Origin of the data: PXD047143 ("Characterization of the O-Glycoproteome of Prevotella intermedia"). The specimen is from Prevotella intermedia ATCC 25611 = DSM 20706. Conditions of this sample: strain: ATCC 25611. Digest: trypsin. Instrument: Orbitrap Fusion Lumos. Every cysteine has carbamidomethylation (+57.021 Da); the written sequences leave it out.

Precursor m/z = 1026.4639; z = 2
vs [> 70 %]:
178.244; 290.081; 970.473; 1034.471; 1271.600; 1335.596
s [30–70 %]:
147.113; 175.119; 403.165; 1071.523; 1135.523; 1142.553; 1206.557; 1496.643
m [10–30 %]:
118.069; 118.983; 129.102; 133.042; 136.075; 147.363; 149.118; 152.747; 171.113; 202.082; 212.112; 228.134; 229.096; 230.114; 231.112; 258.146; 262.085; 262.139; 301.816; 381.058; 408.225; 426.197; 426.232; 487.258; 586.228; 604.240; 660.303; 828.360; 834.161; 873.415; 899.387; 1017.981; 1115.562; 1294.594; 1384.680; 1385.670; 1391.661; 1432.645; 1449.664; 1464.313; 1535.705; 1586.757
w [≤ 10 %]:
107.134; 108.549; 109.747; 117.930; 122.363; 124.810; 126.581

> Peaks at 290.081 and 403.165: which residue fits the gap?
The gap equals 113.084 and corresponds to leucine or isoleucine (L/I), which has a residue mass of 113.084.

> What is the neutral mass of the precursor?
2050.913 Da, found by subtracting 1.00728 from the m/z and multiplying the difference by 2.

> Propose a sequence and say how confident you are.
CEINSIEATPTNWVM[Oxidation]DR
Posterior probability: 99%

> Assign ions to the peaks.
{"133.042": "a1", "175.119": "y1", "262.085": "a2", "290.081": "b2", "403.165": "b3", "586.228": "b5-H2O", "604.240": "b5", "828.360": "b7-H2O", "873.415": "y15-NH3^2+", "899.387": "b8-H2O", "970.473": "y8-CH4SO", "1034.471": "y8", "1071.523": "y9-CH4SO", "1135.523": "y9", "1142.553": "y10-CH4SO", "1206.557": "y10", "1271.600": "y11-CH4SO", "1335.596": "y11", "1384.680": "y12-CH4SO", "1535.705": "y13"}

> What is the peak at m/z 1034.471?
m/z 1034.471 is identified as y8, representing the last 8 residues (PTNWVMDR), charge 1+.

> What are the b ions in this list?
b2, b3 and b5.

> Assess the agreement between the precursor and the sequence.
Computed m/z 1026.4617, giving +2.2 ppm error.

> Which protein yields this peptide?
Gfo/Idh/MocA family oxidoreductase (CTM58_11955, A0A2M8TR63), residues 306 to 322; it is shared, with other genes numbering 6.